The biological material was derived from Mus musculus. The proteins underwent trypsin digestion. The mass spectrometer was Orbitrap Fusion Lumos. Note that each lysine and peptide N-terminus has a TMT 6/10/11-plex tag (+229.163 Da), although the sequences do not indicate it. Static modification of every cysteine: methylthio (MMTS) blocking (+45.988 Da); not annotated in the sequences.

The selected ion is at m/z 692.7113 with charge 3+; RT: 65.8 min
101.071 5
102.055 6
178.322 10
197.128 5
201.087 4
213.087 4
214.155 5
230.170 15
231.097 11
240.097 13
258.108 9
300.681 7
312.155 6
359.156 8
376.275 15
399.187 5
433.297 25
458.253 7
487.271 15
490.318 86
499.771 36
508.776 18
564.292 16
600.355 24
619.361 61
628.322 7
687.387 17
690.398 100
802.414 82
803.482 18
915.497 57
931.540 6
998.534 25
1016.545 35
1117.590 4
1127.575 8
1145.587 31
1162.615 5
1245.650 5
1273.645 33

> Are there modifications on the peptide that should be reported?
No modifications to list.

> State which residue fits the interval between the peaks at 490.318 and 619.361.
A gap of 129.043 fits glutamate (E), residue mass 129.043.

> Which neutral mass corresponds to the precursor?
Multiplying (m/z − 1.00728) by 3 gives a neutral mass of 2075.112 Da.

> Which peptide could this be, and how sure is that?
QEISDLTEQIAEGGK (near certain)

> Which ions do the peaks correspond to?
immonium Q = 101.071 | immonium E = 102.055 | internal-AE = 201.087 | internal-TE-18 = 213.087 | tag ion = 230.170 | internal-TE = 231.097 | internal-EQ-18 = 240.097 | internal-EQ = 258.108 | internal-TEQ = 359.156 | y1 = 376.275 | y2 = 433.297 | b2 = 487.271 | y3 = 490.318 | b3 = 600.355 | y4 = 619.361 | b4 = 687.387 | y5 = 690.398 | b5 = 802.414 | y6 = 803.482 | b6 = 915.497 | y7 = 931.540 | b7-18 = 998.534 | b7 = 1016.545 | a8 = 1117.590 | b8-18 = 1127.575 | b8 = 1145.587 | a9 = 1245.650 | b9 = 1273.645